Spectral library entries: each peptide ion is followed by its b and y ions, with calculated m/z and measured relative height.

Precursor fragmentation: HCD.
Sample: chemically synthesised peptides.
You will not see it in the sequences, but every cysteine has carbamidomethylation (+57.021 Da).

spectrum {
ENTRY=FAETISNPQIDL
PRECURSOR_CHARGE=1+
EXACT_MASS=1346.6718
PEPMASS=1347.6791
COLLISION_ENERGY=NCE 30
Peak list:
219.113; 90 b2,
247.129; 30 y2,
348.155; 110 b3,
360.213; 30 y3,
449.203; 180 b4,
488.271; 40 y4,
562.287; 80 b5,
585.324; 999 y5,
649.319; 50 b6,
699.367; 70 y6,
763.362; 60 b7,
860.415; 40 b8,
988.473; 40 b9,
1101.557; 20 b10
}

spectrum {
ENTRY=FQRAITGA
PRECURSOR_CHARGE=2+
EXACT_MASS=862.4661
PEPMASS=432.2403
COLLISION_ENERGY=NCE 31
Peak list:
147.076; 709 y2,
248.124; 250 y3,
252.140; 80 b4²⁺,
276.134; 90 b2,
308.682; 30 b5²⁺,
432.235; 310 b3,
503.272; 500 b4,
588.346; 999 y6,
616.357; 569 b5,
716.405; 250 y7,
717.404; 340 b6,
774.426; 180 b7
}

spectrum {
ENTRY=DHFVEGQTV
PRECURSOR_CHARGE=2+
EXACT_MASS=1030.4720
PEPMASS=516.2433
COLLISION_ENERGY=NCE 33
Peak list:
110.071; 40 imm. H,
118.086; 270 y1,
219.134; 549 y2,
253.093; 849 b2,
314.640; 10 b5²⁺,
343.151; 30 b6²⁺,
400.162; 999 b3,
457.704; 20 b8²⁺,
499.230; 579 b4,
628.273; 490 b5,
685.294; 270 b6,
813.353; 280 b7,
914.400; 40 b8
}

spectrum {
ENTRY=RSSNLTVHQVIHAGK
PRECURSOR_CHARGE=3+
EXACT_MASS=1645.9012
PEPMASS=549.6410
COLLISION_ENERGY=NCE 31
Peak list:
147.113; 470 y1,
204.134; 509 y2,
275.171; 410 y3,
330.177; 80 b6²⁺,
412.230; 150 y4,
445.254; 879 y8²⁺,
448.241; 699 b8²⁺,
512.270; 979 b9²⁺,
525.314; 120 y5,
561.804; 599 b10²⁺,
618.346; 539 b11²⁺,
624.383; 370 y6,
659.347; 370 b6,
686.876; 509 b12²⁺,
722.394; 350 b13²⁺,
752.441; 400 y7,
758.416; 999 b7,
889.500; 480 y8,
895.474; 140 b8
}

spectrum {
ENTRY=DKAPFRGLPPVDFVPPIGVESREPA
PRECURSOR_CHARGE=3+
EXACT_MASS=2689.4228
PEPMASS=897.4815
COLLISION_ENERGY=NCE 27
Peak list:
187.108; 20 y2,
315.166; 10 b3,
527.780; 30 y10²⁺,
559.283; 20 y5,
576.306; 999 y11²⁺,
589.838; 20 b11²⁺,
625.841; 10 y12²⁺,
647.351; 100 b12²⁺,
688.326; 10 y6,
720.885; 230 b13²⁺,
770.420; 310 b14²⁺,
818.946; 30 b15²⁺,
844.416; 40 y8,
885.494; 40 b8,
903.475; 20 y17²⁺,
1054.553; 50 y10,
1151.605; 320 y11,
1293.695; 20 b12,
1539.832; 30 b14
}

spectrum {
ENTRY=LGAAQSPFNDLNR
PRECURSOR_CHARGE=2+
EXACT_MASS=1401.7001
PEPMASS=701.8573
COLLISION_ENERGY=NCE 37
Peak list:
171.113; 420 b2,
175.119; 140 y1,
242.150; 460 b3,
289.162; 70 y2,
313.187; 110 b4,
402.246; 350 y3,
438.222; 90 y7²⁺,
441.246; 10 b5,
481.738; 10 y8²⁺,
517.273; 90 y4,
631.316; 110 y5,
778.384; 120 y6,
875.437; 999 y7,
962.469; 669 y8,
1090.528; 210 y9,
1161.565; 110 y10,
1232.602; 20 y11,
1289.623; 50 y12
}

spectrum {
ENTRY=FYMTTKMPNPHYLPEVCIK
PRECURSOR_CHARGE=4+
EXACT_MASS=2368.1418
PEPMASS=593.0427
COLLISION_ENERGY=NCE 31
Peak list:
147.113; 210 y1,
260.197; 110 y2,
311.139; 440 b2,
373.199; 280 y6²⁺,
420.228; 210 y3,
442.180; 20 b3,
450.211; 10 b11³⁺,
519.296; 210 y4,
533.267; 10 y13³⁺,
543.227; 20 b4,
557.757; 10 b9²⁺,
575.965; 20 y14³⁺,
579.802; 90 y9²⁺,
609.648; 50 y15³⁺,
628.329; 270 y10²⁺,
643.330; 140 y16³⁺,
648.339; 90 y5,
674.812; 70 b11²⁺,
685.350; 10 y11²⁺,
687.011; 290 y17³⁺,
733.877; 360 y12²⁺,
741.365; 80 y18³⁺,
741.686; 170 b18³⁺,
745.391; 999 y6,
756.344; 80 b12²⁺,
772.370; 20 b6,
799.397; 240 y13²⁺,
812.886; 20 b13²⁺,
858.475; 250 y7,
863.444; 90 y14²⁺,
903.410; 20 b7,
913.968; 100 y15²⁺,
964.492; 90 y16²⁺,
1021.539; 240 y8,
1114.506; 20 b9,
1158.598; 40 y9,
1255.650; 50 y10
}

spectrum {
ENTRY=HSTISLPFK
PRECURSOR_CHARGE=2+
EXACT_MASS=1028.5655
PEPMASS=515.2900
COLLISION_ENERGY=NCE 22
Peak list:
147.113; 290 y1,
225.098; 789 b2,
294.181; 100 y2,
320.177; 20 b6²⁺,
326.146; 70 b3,
368.703; 150 b7²⁺,
391.234; 689 y3,
439.230; 90 b4,
504.318; 70 y4,
526.262; 80 b5,
591.350; 150 y5,
639.346; 450 b6,
704.434; 150 y6,
736.399; 40 b7,
805.482; 939 y7,
883.467; 240 b8,
892.514; 999 y8
}

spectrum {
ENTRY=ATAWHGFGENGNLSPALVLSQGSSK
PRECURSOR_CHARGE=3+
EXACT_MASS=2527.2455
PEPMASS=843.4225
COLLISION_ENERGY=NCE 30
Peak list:
147.113; 10 y1,
173.092; 50 b2,
234.145; 30 y2,
321.177; 40 y3,
378.198; 120 y4,
506.257; 100 y5,
536.236; 20 b10²⁺,
543.811; 280 y11²⁺,
564.747; 40 b11²⁺,
567.267; 90 b5,
587.327; 30 y12²⁺,
593.289; 450 y6,
621.768; 120 b12²⁺,
624.289; 50 b6,
678.310; 200 b13²⁺,
706.373; 500 y7,
721.826; 80 b14²⁺,
770.352; 30 b15²⁺,
771.357; 130 b7,
805.441; 420 y8,
805.871; 20 b16²⁺,
828.379; 60 b8,
918.525; 290 y9,
957.421; 120 b9,
989.563; 150 y10,
1071.464; 80 b10,
1086.615; 999 y11,
1128.486; 80 b11,
1173.647; 260 y12,
1242.529; 250 b12,
1286.731; 10 y13,
1355.613; 100 b13,
1442.645; 130 b14
}